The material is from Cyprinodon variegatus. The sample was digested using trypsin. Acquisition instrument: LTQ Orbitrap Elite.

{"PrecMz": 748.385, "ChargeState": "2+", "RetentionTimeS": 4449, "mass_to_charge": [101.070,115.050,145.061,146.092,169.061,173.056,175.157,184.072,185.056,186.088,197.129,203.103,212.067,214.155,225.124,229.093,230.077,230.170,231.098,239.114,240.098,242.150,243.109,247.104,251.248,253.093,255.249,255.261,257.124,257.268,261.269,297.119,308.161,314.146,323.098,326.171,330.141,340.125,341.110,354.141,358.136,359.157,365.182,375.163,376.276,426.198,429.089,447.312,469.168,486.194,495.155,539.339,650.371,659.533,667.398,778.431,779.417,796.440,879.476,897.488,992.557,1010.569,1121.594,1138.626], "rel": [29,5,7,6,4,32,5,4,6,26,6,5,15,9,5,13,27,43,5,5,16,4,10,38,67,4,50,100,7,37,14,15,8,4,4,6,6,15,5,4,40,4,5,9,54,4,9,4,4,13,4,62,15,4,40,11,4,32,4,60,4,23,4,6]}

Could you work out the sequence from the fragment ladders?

The precursor is at m/z 748.385, its charge is 2+, and its neutral mass is 1494.755 Da.

y ladder as read from the C-terminus, with water plus a proton (19.018) as the base:
y1 376.276: +357.258 = K(+229.16)
y2 539.339: +163.063 = Y
y3 667.398: +128.059 = Q
y4 796.440: +129.042 = E
y5 897.488: +101.048 = T
y6 1010.569: +113.081 = L/I
y7 1138.626: +128.057 = Q
Taking the last y ion from MH+ leaves 357.14 = an unresolved gap

b series (read from the N-terminus; start 1.007, a proton):
b2 173.056: +172.049 = a gap, perhaps D + G
b3 230.077: +57.021 = G
b4 358.136: +128.059 = Q
b5 486.194: +128.058 = Q

That gives [172.049 Da]GQQLTEQYK[+229.1629]; these steps do not settle the rest. L is written for L/I.

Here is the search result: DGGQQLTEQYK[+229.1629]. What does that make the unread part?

The gap of 172.049 is DG, calculated 172.048.
The peptide's calculated mass is 1494.752 Da.

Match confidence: 0.99
Peak assignments:
101.070  immonium Q
115.050  internal GG
145.061  a2
173.056  b2
186.088  internal GQ
203.103  internal TE-CO
212.067  b3-H2O
214.155  internal QL-CO
230.077  b3
230.170  whole tag
231.098  internal TE
242.150  internal QL
243.109  internal GGQ
257.124  internal QQ
314.146  internal GQQ
330.141  a4
340.125  b4-H2O
341.110  b4-NH3
358.136  b4
359.157  internal TEQ
376.276  y1
469.168  b5-NH3
486.194  b5
539.339  y2
650.371  y3-NH3
667.398  y3
778.431  y4-H2O
779.417  y4-NH3
796.440  y4
879.476  y5-H2O
897.488  y5
992.557  y6-H2O
1010.569  y6
1138.626  y7